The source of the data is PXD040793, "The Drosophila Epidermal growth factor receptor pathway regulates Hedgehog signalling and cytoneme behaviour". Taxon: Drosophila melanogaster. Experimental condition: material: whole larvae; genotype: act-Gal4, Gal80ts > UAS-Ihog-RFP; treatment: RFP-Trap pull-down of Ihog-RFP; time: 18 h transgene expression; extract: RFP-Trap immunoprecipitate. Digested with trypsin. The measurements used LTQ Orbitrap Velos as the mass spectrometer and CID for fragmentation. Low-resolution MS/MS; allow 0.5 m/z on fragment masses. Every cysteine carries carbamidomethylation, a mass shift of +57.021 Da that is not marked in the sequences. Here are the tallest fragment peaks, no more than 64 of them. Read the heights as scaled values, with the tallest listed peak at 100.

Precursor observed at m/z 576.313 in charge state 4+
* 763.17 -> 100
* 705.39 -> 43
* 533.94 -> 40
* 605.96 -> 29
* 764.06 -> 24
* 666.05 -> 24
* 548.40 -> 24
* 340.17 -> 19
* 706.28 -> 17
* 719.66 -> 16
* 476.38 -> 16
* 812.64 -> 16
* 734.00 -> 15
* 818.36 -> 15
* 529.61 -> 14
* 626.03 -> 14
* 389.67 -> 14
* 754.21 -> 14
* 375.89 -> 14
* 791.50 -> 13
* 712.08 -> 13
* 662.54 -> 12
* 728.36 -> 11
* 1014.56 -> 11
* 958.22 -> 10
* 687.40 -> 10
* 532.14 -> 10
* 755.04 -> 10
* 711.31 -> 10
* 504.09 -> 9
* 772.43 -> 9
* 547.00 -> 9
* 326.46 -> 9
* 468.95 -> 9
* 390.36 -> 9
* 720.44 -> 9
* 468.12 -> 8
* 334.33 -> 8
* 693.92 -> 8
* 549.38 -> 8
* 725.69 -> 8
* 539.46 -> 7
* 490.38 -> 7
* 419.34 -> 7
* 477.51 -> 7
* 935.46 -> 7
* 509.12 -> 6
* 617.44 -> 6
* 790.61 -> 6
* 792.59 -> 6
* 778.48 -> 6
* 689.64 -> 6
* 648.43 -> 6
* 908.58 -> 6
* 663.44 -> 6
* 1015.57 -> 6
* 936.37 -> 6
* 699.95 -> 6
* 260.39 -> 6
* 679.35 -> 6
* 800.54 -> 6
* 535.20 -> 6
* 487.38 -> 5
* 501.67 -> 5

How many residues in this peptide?
The peptide is 21 residues long.

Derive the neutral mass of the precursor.
With 1.00728 as the proton mass, (m/z − 1.00728) × 4 = 2301.223 Da.

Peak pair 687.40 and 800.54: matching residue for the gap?
The gap comes to 113.14. The residue that fits is leucine or isoleucine (L/I), residue mass 113.08.

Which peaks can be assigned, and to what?
- 487.38: y4
- 687.40: y6 +AE
- 800.54: y7 +L
- 548.40: y10^2 +GTH
- 605.96: y11^2 +D
- 662.54: y12^2 +I
- 763.17: y14^2 +SN
- 812.64: y15^2 +V
- 532.14: b5
- 679.35: b6 +F
- 340.17: b6^2
- 778.48: b7 +V
- 389.67: b7^2
- 490.38: b9^2 +SN
- 547.00: b10^2 +I
- 908.58: b17^2
- 958.22: b18^2 +V
- 1014.56: b19^2 +L
- 705.39: y19-H2O^3
- 719.66: y13^2 or b20^3

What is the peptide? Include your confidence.
GLHSHFVSNIDGTHLAEVLKK
Reliability: 99%